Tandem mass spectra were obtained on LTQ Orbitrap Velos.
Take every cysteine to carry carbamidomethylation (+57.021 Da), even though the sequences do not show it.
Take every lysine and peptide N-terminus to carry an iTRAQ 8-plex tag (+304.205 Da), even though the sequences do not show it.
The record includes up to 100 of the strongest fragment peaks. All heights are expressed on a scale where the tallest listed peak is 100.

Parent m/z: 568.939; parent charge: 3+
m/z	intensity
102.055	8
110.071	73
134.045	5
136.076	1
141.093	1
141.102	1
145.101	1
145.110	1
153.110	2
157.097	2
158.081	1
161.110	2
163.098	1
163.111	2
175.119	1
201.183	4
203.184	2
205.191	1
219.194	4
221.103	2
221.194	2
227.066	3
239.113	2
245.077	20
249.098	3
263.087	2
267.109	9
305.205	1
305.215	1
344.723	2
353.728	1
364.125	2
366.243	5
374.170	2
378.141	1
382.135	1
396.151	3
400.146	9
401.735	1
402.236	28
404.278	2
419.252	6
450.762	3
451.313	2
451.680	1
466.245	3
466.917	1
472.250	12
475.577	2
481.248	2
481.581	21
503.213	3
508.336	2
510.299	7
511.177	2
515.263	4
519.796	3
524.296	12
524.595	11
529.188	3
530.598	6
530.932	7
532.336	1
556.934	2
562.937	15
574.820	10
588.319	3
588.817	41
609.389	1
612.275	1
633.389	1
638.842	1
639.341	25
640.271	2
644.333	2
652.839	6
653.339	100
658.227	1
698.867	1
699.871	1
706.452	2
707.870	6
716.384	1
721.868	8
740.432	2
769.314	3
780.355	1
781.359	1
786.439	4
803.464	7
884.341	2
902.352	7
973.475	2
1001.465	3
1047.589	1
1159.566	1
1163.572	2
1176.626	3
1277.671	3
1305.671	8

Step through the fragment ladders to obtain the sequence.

The neutral mass calculated from the precursor m/z 568.939 and charge 3+ is 1703.795 Da.

y-ion series, C-terminus onward, starting at 19.018 (water plus a proton):
y1 134.045: +115.027 = D
y2 263.087: +129.042 = E
y3 400.146: +137.059 = H
y4 529.188: +129.042 = E
y5 658.227: +129.039 = E
y7 902.352: +244.125 = a gap that may be F + P, or L/I + M (this step gives no order)
MH+ - last y ion: 802.45 = a stretch that the mass alone does not identify

b series read N-terminus first; origin at a proton (1.007):
b1 419.252: +418.245 = N with the terminal +304.21
b2 532.336: +113.084 = L/I
b4 803.464: +271.128 = a gap that may be D + R (this step gives no order)
b6 1047.589: +244.125 = a gap that may be F + P, or L/I + M (this step gives no order)
b7 1176.626: +129.037 = E
b8 1305.671: +129.045 = E
From the final b ion to the full peptide (MH+, water subtracted): 381.12 = a stretch that the mass alone does not identify

Reading, N- to C-terminus: NL[271.128 Da][244.125 Da]EEHED (unresolved stretches are given as masses). Each L may be isoleucine.

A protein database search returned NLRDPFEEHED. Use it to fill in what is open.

RD weighs 271.128, for the gap of 271.128.
PF weighs 244.121, for the gap of 244.125.
The peptide's calculated mass is 1703.806 Da.

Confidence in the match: 99%
Assigned peaks:
134.045,y1
263.087,y2
400.146,y3
529.188,y4
658.227,y5
902.352,y7
451.680,y7++
419.252,b1
532.336,b2
344.723,b3++
803.464,b4
402.236,b4++
450.762,b5++
1047.589,b6
524.296,b6++
1176.626,b7
588.817,b7++
1305.671,b8
653.339,b8++
721.868,b9++
245.077,y2-H2O
382.135,y3-H2O
511.177,y4-H2O
884.341,y7-H2O
786.439,b4-NH3
644.333,b8-H2O++
1277.671,a8
562.937,precursor-H2O+++
239.113,int(EH-CO)
249.098,int(EH-H2O)
267.109,int(EH)
374.170,int(PFE)
378.141,int(EEH-H2O)
396.151,int(EEH)
503.213,int(PFEE)
640.271,int(PFEEH)
769.314,int(PFEEHE)
102.055,E immonium
110.071,H immonium
305.215,intact tag